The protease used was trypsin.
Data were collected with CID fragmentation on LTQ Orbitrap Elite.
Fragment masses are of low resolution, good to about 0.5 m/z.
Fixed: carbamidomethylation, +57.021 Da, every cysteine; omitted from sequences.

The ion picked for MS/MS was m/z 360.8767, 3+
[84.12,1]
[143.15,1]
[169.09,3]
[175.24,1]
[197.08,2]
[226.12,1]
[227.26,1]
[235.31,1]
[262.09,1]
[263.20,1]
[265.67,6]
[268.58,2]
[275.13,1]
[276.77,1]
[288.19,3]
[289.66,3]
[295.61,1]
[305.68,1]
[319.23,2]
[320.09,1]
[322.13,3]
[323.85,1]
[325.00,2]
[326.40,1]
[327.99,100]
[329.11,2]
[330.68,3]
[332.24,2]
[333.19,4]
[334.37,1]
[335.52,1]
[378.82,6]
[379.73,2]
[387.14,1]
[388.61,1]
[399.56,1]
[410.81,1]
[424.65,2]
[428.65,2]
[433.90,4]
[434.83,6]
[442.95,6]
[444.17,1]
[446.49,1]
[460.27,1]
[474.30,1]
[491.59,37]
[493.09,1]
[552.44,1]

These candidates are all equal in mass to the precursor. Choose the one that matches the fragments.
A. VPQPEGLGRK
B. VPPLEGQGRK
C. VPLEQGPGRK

Answer: A
A count of matched b and y ions gives 7 for A, 3 for B and 4 for C.

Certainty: fairly high, 95%
Fragment assignments: [(265.67, "y5++"), (378.82, "y7++"), (442.95, "y8++"), (491.59, "y9++"), (327.99, "y9+++"), (433.90, "y8-H2O++"), (169.09, "a2")]